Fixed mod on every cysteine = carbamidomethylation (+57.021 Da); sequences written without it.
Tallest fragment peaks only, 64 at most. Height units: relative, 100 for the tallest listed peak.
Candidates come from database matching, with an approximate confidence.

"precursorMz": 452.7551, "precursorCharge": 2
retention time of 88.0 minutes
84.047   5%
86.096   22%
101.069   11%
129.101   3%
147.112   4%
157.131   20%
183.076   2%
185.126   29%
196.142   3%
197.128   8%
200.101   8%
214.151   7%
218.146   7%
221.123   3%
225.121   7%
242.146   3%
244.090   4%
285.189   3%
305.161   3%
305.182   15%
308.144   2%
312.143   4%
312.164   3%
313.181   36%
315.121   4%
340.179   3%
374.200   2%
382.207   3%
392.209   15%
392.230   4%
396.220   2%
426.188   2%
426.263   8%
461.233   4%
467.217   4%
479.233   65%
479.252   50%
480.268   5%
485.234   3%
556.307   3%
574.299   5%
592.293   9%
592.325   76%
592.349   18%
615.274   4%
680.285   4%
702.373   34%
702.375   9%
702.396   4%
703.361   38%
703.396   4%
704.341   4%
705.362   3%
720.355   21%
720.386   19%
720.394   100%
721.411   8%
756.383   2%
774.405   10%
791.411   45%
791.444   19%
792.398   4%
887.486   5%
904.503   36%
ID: LAQISSSAK
Estimated probability: 99%
Molecular formula: C38H69N11O14 | Theoretical neutral mass: 903.5025 Da | Precursor mass error: -7.6 ppm | Intensity explained: 55% | Bond coverage: 8 of 8 | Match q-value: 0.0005 | Protein: Malate:quinone oxidoreductase (mqo, O24913) | Position in protein: 41-49 | Organism: Helicobacter pylori | Precursor neutral mass: 903.496 Da | Residues whose order the peaks leave open: none
Peak labels: 86.096: immonium L/I, 101.069: immonium Q, 129.101: y1-18, 147.112: y1, 157.131: a2, 185.126: b2, 200.101: int(AQ), 214.151: int(QI-28), 218.146: y2, 242.146: int(QI), 285.189: a3, 305.182: y3, 313.181: b3, 374.200: y4-18, 392.209: y4, 396.220: y8^2+, 426.263: b4, 461.233: y5-18, 479.252: y5, 592.325: y6, 702.375: y7-18, 703.361: y7-17, 720.386: y7, 774.405: y8-17, 791.411: y8, 904.503: precursor

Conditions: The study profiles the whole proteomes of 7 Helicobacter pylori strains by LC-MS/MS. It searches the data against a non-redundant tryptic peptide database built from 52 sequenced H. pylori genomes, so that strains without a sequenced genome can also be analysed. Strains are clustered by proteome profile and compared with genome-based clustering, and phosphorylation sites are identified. Conditions of this sample: organism: Helicobacter pylori. Protease: trypsin.